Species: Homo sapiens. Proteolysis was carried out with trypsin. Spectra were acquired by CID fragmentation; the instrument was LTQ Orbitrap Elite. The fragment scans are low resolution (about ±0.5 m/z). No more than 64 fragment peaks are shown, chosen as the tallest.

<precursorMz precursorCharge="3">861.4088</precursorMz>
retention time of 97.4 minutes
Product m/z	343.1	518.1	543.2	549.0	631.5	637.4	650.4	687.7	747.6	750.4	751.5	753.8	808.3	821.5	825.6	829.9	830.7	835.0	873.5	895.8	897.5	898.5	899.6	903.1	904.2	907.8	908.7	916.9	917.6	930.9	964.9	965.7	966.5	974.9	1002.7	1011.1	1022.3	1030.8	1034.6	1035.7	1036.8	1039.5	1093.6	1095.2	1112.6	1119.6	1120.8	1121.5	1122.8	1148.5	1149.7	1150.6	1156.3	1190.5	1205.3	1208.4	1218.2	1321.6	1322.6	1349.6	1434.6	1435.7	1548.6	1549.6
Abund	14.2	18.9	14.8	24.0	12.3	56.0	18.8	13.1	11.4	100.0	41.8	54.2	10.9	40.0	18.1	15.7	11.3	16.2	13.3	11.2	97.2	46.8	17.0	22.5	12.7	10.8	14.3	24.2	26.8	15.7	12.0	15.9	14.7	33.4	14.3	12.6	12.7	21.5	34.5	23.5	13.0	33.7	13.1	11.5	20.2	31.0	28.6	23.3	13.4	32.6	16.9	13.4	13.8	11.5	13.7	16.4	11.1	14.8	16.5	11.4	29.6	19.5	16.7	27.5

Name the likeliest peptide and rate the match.
C[+57.0215]Q[-17.0265]AYESNRESLLNHFLYEVAR [85%]; else other [15%]

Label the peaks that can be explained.
637.4 y_5; 750.4 y_6; 897.5 y_7; 1034.6 y_8; 1148.5 y_9; 631.5 y_10^2; 930.9 y_15^2; 974.9 y_16^2; 1039.5 y_17^2; 747.6 y_18^3; 1156.3 y_19^2; 343.1 b_3; 1208.4 b_10; 1321.6 b_11; 1434.6 b_12; 1548.6 b_13; 916.9 b_15^2; 1119.6 b_18^2; 808.3 a_7 or y_20^3; 751.5 y_6+i; 898.5 y_7+i; 1035.7 y_8+i; 1149.7 y_9+i; 1435.7 b_12+i

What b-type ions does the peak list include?
b3, b10, b11, b12, b13, b15 and b18.

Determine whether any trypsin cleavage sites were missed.
It contains 1, located after R8.

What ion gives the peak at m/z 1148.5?
The signal at m/z 1148.5 is annotated y_9: the last 9 residues (NHFLYEVAR), charge 1+.

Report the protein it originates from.
Afamin (AFM, P43652), residues 148 to 168.